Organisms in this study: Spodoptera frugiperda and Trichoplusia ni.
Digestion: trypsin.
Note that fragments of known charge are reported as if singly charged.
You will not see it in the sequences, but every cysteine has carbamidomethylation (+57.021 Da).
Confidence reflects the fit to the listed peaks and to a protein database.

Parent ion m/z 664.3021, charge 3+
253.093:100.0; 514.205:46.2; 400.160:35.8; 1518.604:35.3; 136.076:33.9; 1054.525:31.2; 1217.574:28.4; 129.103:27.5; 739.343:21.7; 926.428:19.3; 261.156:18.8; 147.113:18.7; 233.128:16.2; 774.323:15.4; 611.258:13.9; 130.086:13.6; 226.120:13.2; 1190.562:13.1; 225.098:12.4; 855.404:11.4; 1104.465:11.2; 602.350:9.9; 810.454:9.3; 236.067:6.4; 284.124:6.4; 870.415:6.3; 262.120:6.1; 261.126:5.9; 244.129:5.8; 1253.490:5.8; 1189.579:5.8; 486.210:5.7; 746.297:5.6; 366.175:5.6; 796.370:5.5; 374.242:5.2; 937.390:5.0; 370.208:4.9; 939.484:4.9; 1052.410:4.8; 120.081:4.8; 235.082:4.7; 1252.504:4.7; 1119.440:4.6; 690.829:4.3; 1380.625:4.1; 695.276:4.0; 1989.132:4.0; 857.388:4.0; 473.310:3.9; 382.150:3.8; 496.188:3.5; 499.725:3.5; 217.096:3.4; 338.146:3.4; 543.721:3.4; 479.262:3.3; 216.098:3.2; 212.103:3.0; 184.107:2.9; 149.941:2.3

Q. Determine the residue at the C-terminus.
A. Residue: lysine (K).

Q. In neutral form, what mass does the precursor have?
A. The value is 1989.884 Da, the product of (m/z − 1.00728) and 3.

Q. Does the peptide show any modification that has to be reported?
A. Modifications to report: none.

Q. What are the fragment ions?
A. immonium F 120.08; y1-H2O 129.10; y1-NH3 130.09; immonium Y 136.08; y1 147.11; internal NP-CO 184.11; internal NP 212.10; a2 225.10; b2-H2O 235.08; y2-NH3 244.13; b2 253.09; y2 261.16; internal FN 262.12; internal EAH 338.15; internal HEV 366.18; y6^2+ 370.21; y3 374.24; b3-H2O 382.15; b3 400.16; y4 473.31; internal HEVL 479.26; a4 486.21; b4-H2O 496.19; b4 514.21; y5 602.35; b5 611.26; y11^2+ 690.83; b11^2+ 695.28; y12^2+ 739.34; b6 774.32; y13^2+ 796.37; y7 810.45; b7 937.39; y8 939.48; b8 1052.41; y9 1054.53; y10 1217.57; b10 1252.50; y11 1380.63; b12 1518.60

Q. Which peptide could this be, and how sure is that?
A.
1. DHFNPYYDEAHEVLNK 0.99